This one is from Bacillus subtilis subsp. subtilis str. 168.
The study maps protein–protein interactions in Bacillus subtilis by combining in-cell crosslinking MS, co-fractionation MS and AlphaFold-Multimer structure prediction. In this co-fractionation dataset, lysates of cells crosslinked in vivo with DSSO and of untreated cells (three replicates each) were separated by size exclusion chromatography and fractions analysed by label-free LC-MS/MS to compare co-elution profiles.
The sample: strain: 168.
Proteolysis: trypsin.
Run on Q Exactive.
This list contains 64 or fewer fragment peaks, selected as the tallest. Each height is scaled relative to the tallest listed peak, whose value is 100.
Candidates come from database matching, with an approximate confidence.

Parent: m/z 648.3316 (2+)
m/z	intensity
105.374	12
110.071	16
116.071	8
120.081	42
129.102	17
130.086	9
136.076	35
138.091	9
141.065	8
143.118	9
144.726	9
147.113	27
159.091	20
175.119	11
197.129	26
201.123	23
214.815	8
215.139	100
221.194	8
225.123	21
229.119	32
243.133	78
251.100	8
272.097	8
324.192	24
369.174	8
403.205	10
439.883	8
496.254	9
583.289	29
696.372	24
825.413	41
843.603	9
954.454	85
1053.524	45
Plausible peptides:
1) ELVEELSMFAK, 99%
Chemical formula: C58H94N12O19S
Error: +0.6 ppm
Bonds covered: 7 of 10
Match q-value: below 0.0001
From protein: FMN-dependent NADPH-azoreductase (azr, O07529)
Observed mass: 1294.649 Da
Order taken from the database: E1-L2, M8-A10
Interpreted peaks: 215.139 -> a2; 954.454 -> y8; 243.133 -> b2; 1053.524 -> y9; 120.081 -> Imm-F; 825.413 -> y7; 229.119 -> internal VE; 583.289 -> y5; 147.113 -> y1; 696.372 -> y6; 324.192 -> b3-H2O; 201.123 -> y2-NH3; 225.123 -> b2-H2O; 129.102 -> y1-H2O; 130.086 -> y1-NH3; 496.254 -> y4